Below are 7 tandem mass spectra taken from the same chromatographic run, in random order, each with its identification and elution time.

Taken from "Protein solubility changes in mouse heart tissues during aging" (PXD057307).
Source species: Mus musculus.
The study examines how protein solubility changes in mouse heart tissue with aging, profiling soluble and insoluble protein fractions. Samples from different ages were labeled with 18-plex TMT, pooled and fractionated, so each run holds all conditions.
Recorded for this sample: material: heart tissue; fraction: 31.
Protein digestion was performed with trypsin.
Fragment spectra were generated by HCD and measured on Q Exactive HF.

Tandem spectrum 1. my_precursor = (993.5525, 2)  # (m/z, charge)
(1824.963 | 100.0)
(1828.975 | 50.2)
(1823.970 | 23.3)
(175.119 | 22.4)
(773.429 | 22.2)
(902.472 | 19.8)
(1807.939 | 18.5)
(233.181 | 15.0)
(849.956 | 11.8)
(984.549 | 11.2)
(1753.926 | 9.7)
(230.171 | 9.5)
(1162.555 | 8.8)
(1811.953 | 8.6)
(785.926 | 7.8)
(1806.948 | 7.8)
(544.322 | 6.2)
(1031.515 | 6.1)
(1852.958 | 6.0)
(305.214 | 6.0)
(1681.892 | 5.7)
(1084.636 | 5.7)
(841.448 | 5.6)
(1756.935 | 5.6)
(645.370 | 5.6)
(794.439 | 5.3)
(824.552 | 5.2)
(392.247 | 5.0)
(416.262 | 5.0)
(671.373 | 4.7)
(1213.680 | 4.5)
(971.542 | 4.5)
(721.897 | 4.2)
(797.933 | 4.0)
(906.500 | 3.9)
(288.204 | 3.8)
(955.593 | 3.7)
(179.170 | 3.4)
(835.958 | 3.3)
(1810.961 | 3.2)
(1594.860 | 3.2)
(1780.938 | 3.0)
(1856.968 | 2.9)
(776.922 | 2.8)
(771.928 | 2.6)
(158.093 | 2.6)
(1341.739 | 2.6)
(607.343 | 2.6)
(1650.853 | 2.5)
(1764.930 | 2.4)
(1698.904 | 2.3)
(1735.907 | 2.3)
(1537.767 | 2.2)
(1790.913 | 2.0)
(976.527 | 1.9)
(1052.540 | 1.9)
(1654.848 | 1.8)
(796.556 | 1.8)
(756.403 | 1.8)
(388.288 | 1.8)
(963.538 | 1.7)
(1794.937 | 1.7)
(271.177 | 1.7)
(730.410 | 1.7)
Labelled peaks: 175.119 (y1 +R) | 288.204 (y2 +I) | 416.262 (y3 +Q) | 544.322 (y4 +Q) | 645.370 (y5 +T) | 773.429 (y6 +Q) | 902.472 (y7 +E) | 1031.515 (y8 +E) | 1162.555 (y9 +M) | 1594.860 (y10 +K[TMTpro]) | 797.933 (y10++) | 392.247 (b1 +[TMTpro]-S) | 824.552 (b2 +K[TMTpro]) | 955.593 (b3 +M) | 1084.636 (b4 +E) | 1213.680 (b5 +E) | 607.343 (b5++) | 1341.739 (b6 +Q) | 671.373 (b6++) | 721.897 (b7++ +T) | 785.926 (b8++ +Q) | 1698.904 (b9 +Q) | 849.956 (b9++) | 906.500 (b10++ +I) | 158.093 (y1-NH3) | 271.177 (y2-NH3) | 756.403 (y6-NH3) | 776.922 (b8-H2O++) | 841.448 (b9-NH3++) | 796.556 (a2) | 984.549 (parent-H2O++) | 305.214 (whole tag)
Assignment: [TMTpro]-SK[TMTpro]MEEQTQQIR, probability 0.99
tR = 13.9 min

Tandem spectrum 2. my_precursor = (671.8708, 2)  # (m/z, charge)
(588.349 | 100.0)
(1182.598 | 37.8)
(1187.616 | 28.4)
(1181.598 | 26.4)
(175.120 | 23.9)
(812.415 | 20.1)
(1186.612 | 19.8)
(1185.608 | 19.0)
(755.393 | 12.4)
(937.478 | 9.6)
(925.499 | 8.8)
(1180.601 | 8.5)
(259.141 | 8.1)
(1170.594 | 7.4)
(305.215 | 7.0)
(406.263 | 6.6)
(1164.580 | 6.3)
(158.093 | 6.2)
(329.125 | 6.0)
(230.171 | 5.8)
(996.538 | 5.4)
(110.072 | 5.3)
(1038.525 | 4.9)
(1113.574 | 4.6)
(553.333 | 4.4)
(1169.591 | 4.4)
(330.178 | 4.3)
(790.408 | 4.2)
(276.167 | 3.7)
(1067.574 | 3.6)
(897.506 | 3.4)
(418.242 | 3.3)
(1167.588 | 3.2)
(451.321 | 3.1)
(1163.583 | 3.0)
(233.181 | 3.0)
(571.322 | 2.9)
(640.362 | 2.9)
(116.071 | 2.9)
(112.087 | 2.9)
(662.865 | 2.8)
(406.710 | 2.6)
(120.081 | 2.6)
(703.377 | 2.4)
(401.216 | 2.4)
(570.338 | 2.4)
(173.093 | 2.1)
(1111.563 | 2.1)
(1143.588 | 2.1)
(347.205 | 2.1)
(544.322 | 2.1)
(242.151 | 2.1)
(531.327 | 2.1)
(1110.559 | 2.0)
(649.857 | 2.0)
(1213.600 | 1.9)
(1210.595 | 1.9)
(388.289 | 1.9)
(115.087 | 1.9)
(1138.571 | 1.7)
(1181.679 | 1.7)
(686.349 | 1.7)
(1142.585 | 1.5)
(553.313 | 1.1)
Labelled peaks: 175.120 (y1 +R) | 276.167 (y2 +T) | 347.205 (y3 +A) | 418.242 (y4 +A) | 531.327 (y5 +L) | 588.349 (y6 +G) | 703.377 (y7 +D) | 790.408 (y8 +S) | 937.478 (y9 +F) | 406.263 (b1 +[TMTpro]-T) | 553.333 (b2 +F) | 640.362 (b3 +S) | 755.393 (b4 +D) | 812.415 (b5 +G) | 925.499 (b6 +L) | 996.538 (b7 +A) | 1067.574 (b8 +A) | 158.093 (y1-NH3) | 259.141 (y2-NH3) | 330.178 (y3-NH3) | 401.216 (y4-NH3) | 570.338 (y6-H2O) | 571.322 (y6-NH3) | 686.349 (y7-NH3) | 897.506 (a6) | 662.865 (parent-H2O++) | 173.093 (AT internal) | 242.151 (GLA internal) | 112.087 (imm R-NH3) | 120.081 (imm F) | 305.215 (whole tag)
Assignment: [TMTpro]-TFSDGLAATR, probability 0.99
tR = 26.3 min

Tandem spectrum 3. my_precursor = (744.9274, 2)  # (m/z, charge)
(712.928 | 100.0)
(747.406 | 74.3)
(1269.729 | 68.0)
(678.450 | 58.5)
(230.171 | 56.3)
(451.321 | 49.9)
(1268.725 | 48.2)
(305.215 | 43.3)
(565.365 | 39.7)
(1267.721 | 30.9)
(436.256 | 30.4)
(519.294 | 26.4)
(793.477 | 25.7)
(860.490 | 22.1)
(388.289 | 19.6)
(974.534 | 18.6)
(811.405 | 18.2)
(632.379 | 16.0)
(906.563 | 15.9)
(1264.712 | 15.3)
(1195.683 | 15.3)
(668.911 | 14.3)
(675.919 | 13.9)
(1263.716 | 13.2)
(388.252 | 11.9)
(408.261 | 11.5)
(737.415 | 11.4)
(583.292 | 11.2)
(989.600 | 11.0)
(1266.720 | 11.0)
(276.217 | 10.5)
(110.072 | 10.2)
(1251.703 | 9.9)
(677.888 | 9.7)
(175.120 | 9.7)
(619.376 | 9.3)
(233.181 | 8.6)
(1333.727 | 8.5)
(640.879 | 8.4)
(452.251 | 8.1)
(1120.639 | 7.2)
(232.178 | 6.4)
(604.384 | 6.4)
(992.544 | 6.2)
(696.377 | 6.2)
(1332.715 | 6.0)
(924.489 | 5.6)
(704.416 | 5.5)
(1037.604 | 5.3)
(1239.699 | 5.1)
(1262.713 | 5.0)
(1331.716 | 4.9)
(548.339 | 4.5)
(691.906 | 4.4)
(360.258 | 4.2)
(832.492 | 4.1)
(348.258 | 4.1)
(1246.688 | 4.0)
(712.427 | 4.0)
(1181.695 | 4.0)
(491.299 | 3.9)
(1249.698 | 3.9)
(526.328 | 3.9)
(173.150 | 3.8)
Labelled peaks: 451.321 (y1 +K[TMTpro]) | 565.365 (y2 +N) | 678.450 (y3 +L) | 793.477 (y4 +D) | 906.563 (y5 +L) | 1037.604 (y6 +M) | 452.251 (b1 +[TMTpro]-M[Oxidation]) | 583.292 (b2 +M) | 696.377 (b3 +L) | 811.405 (b4 +D) | 924.489 (b5 +L) | 548.339 (y2-NH3) | 519.294 (b2-CH4SO) | 632.379 (b3-CH4SO) | 747.406 (b4-CH4SO) | 860.490 (b5-CH4SO) | 974.534 (b6-CH4SO) | 712.928 (parent-CH4SO++) | 305.215 (whole tag)
Assignment: [TMTpro]-M[Oxidation]MLDLNK[TMTpro], probability 0.90; or [TMTpro]-MM[Oxidation]LDLNK[TMTpro], probability 0.05
Localization is not certain.
tR = 50.9 min

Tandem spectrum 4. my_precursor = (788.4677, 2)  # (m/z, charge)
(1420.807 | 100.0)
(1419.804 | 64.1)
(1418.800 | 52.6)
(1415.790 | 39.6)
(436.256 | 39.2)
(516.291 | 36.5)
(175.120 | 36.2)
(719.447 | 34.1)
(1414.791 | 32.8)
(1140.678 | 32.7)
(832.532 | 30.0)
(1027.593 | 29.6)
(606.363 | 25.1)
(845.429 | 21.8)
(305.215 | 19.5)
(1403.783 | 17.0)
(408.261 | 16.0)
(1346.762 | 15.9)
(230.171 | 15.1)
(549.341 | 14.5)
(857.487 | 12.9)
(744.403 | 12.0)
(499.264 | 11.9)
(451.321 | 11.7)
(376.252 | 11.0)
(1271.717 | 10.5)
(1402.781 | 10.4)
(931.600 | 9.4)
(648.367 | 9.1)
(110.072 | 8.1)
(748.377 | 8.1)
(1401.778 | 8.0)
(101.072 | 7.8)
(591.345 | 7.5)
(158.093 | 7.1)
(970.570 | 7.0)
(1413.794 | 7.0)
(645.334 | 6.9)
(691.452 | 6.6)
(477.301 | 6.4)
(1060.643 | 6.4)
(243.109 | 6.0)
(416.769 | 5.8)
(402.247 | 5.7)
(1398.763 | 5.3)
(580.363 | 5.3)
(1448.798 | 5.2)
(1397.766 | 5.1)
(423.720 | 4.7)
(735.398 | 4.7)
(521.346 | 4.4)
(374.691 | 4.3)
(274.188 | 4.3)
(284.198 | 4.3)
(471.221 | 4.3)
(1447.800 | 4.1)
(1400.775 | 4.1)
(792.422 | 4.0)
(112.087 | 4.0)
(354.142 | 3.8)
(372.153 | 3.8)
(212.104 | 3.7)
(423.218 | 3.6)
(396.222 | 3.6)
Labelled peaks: 175.120 (y1 +R) | 274.188 (y2 +V) | 402.247 (y3 +Q) | 516.291 (y4 +N) | 645.334 (y5 +E) | 744.403 (y6 +V) | 857.487 (y7 +L) | 970.570 (y8 +I) | 1027.593 (y9 +G) | 1140.678 (y10 +L) | 436.256 (b1 +[TMTpro]-M) | 549.341 (b2 +L) | 606.363 (b3 +G) | 719.447 (b4 +I) | 832.532 (b5 +L) | 931.600 (b6 +V) | 1060.643 (b7 +E) | 158.093 (y1-NH3) | 499.264 (y4-NH3) | 408.261 (a1) | 521.346 (a2) | 691.452 (a4) | 284.198 (LGI internal) | 354.142 (ENQ-H2O internal) | 372.153 (ENQ internal) | 471.221 (VENQ internal) | 101.072 (imm Q) | 112.087 (imm R-NH3) | 305.215 (whole tag)
Assignment: [TMTpro]-MLGILVENQVR, probability 0.99
tR = 62.9 min

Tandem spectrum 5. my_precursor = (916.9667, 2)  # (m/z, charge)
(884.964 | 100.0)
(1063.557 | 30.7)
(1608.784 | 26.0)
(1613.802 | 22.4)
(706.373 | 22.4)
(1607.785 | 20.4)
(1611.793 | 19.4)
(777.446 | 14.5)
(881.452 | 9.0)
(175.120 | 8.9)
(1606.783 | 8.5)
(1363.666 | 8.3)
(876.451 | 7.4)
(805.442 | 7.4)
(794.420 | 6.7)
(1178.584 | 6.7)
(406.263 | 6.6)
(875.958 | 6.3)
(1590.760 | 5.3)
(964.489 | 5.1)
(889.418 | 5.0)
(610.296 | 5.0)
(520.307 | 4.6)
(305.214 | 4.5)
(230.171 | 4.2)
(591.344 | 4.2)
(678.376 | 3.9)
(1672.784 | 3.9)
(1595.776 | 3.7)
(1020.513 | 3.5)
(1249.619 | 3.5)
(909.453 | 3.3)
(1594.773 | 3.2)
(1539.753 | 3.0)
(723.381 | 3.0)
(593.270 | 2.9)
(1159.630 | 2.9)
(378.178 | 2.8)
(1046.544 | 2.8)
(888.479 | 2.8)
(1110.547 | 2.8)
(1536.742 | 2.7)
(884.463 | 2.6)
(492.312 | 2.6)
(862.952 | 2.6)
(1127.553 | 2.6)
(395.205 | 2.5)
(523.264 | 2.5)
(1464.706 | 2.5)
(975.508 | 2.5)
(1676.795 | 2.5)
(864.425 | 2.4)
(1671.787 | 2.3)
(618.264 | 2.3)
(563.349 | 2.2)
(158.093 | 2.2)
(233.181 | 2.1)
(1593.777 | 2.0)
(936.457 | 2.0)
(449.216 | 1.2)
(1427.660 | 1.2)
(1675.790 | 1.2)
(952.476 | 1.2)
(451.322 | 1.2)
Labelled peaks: 175.120 (y1 +R) | 395.205 (y3 +GY) | 523.264 (y4 +Q) | 610.296 (y5 +S) | 723.381 (y6 +L) | 794.420 (y7 +A) | 881.452 (y8 +S) | 1127.553 (y10 +VM[Oxidation]) | 1427.660 (y13 +NAD) | 406.263 (b1 +[TMTpro]-T) | 520.307 (b2 +N) | 591.344 (b3 +A) | 706.373 (b4 +D) | 805.442 (b5 +V) | 952.476 (b6 +M[Oxidation]) | 1110.547 (b8 +SA) | 158.093 (y1-NH3) | 378.178 (y3-NH3) | 593.270 (y5-NH3) | 864.425 (y8-NH3) | 964.489 (y9-CH4SO) | 1063.557 (y10-CH4SO) | 1178.584 (y11-CH4SO) | 1249.619 (y12-CH4SO) | 1363.666 (y13-CH4SO) | 888.479 (b6-CH4SO) | 975.508 (b7-CH4SO) | 1046.544 (b8-CH4SO) | 1159.630 (b9-CH4SO) | 492.312 (a2) | 563.349 (a3) | 678.376 (a4) | 777.446 (a5) | 884.964 (parent-CH4SO++) | 305.214 (whole tag)
Assignment: [TMTpro]-TNADVM[Oxidation]SALSQGYR, probability 0.99
tR = 30.7 min

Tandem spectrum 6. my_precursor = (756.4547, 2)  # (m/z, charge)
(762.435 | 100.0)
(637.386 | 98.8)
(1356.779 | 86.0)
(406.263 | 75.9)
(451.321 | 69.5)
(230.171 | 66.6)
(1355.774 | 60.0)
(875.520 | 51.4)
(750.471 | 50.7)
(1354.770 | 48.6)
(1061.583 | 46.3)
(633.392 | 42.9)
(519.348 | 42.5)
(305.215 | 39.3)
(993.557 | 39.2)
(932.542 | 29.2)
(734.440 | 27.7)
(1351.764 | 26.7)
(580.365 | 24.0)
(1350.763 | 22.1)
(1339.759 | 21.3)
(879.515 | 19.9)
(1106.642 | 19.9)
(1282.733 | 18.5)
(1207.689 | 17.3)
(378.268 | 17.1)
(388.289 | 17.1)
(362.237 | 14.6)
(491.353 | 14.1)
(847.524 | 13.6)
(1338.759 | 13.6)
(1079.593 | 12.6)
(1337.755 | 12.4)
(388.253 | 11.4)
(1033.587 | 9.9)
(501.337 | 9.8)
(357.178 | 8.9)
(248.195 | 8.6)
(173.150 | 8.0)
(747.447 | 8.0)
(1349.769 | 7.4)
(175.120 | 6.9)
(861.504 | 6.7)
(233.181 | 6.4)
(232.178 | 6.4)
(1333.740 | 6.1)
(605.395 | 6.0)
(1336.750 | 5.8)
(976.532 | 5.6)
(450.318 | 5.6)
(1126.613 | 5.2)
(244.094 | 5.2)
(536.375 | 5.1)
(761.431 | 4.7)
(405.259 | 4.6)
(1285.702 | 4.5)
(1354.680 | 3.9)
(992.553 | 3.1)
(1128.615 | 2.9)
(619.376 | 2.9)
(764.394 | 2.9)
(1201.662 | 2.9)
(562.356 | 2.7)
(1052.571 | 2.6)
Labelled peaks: 451.321 (y1 +K[TMTpro]) | 580.365 (y2 +E) | 637.386 (y3 +G) | 750.471 (y4 +L) | 879.515 (y5 +E) | 993.557 (y6 +N) | 1106.642 (y7 +I) | 406.263 (b1 +[TMTpro]-T) | 519.348 (b2 +I) | 633.392 (b3 +N) | 762.435 (b4 +E) | 875.520 (b5 +L) | 932.542 (b6 +G) | 1061.583 (b7 +E) | 562.356 (y2-H2O) | 619.376 (y3-H2O) | 861.504 (y5-H2O) | 976.532 (y6-NH3) | 501.337 (b2-H2O) | 378.268 (a1) | 491.353 (a2) | 605.395 (a3) | 734.440 (a4) | 847.524 (a5) | 1033.587 (a7) | 747.447 (parent-H2O++) | 244.094 (NE internal) | 357.178 (INE internal) | 305.215 (whole tag)
Assignment: [TMTpro]-TINELGEK[TMTpro], probability 0.99
tR = 30.5 min

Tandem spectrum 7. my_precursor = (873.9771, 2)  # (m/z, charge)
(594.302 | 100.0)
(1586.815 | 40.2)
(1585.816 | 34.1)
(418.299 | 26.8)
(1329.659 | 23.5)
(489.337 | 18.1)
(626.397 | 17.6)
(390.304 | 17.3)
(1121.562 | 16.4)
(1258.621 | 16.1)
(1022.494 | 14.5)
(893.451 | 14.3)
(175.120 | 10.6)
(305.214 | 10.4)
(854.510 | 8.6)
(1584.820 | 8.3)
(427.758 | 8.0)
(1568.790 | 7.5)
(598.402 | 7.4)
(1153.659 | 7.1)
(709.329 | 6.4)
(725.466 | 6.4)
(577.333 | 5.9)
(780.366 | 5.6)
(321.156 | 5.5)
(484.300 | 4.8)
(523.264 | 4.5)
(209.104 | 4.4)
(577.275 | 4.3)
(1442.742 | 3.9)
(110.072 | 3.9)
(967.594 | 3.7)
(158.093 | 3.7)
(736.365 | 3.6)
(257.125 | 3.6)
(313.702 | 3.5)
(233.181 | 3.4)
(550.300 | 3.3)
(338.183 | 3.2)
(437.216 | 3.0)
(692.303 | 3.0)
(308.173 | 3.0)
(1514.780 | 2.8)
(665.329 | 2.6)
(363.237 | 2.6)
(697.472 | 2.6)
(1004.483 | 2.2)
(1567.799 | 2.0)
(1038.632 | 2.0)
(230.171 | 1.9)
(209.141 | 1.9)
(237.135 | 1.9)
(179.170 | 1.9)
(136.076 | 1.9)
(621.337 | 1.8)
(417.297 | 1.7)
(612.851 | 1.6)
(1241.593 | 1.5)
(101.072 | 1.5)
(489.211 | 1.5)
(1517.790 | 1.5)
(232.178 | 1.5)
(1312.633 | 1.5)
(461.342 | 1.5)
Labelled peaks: 175.120 (y1 +R) | 338.183 (y2 +Y) | 523.264 (y4 +GQ) | 594.302 (y5 +A) | 709.329 (y6 +D) | 780.366 (y7 +A) | 893.451 (y8 +L) | 1022.494 (y9 +E) | 1121.562 (y10 +V) | 1258.621 (y11 +H) | 1329.659 (y12 +A) | 665.329 (y12++) | 418.299 (b1 +[TMTpro]-I) | 489.337 (b2 +A) | 626.397 (b3 +H) | 725.466 (b4 +V) | 854.510 (b5 +E) | 967.594 (b6 +L) | 484.300 (b6++) | 1038.632 (b7 +A) | 1153.659 (b8 +D) | 577.333 (b8++) | 612.851 (b9++ +A) | 158.093 (y1-NH3) | 321.156 (y2-NH3) | 577.275 (y5-NH3) | 692.303 (y6-NH3) | 1004.483 (y9-H2O) | 1241.593 (y11-NH3) | 1312.633 (y12-NH3) | 390.304 (a1) | 461.342 (a2) | 598.402 (a3) | 697.472 (a4) | 209.104 (AH internal) | 209.141 (HV-CO internal) | 237.135 (HV internal) | 257.125 (AGQ internal) | 308.173 (AHV internal) | 437.216 (AHVE internal) | 101.072 (imm Q) | 110.072 (imm H) | 136.076 (imm Y) | 305.214 (whole tag)
Assignment: [TMTpro]-IAHVELADAGQYR, probability 0.99
tR = 29.9 min